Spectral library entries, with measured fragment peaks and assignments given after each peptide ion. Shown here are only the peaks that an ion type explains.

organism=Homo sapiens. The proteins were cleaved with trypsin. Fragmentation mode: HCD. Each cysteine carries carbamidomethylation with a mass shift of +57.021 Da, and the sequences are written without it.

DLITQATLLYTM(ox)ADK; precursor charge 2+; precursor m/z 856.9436
101.071:16% imm. Q
129.102:18% y1-H2O
130.086:7% y1-NH3
136.076:32% imm. Y
147.113:23% y1
201.124:100% a2
229.119:69% b2
262.141:20% y2
283.140:8% internal TQA-H2O
301.152:6% internal TQA
333.176:18% y3
342.200:9% b3
416.216:23% y4-CH4SO
425.242:18% b4-H2O
443.252:6% b4
480.215:7% y4
517.264:11% y5-CH4SO
581.262:20% y5
680.325:25% y6-CH4SO
744.327:18% y6
793.409:26% y7-CH4SO
970.478:6% y8
1071.529:6% y9
1078.584:9% y10-CH4SO
1142.595:6% y10
Match confidence: firm, 99%

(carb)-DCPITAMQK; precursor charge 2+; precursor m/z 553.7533
84.081:6% imm. K-NH3
86.097:6% imm. L/I
88.040:5% imm. D
101.071:4% imm. Q
104.053:6% imm. M
129.102:10% y1-H2O
130.086:5% y1-NH3
131.045:5% a1
133.043:70% imm. C(cam)
147.113:12% y1
159.040:16% b1
183.149:25% internal PI-CO
211.144:10% internal PI
257.160:8% y2-H2O
258.144:10% y2-NH3
260.106:7% internal MQ
275.171:14% y2
294.182:6% internal PIT-H2O
301.061:4% b2-H2O
304.133:3% internal TAM
312.192:9% internal PIT
319.071:35% b2
371.175:6% internal CPI
383.229:12% internal PITA
385.714:3% y7-H2O++
394.719:23% y7++
406.212:15% y3
416.124:3% b3
432.192:4% internal TAMQ
465.730:8% y8-H2O++
474.737:9% y8++
477.249:20% y4
514.269:8% internal PITAM
578.297:53% y5
642.330:8% internal PITAMQ
691.381:22% y6
771.405:4% y7-NH3
788.434:100% y7
Match confidence: firm, 99%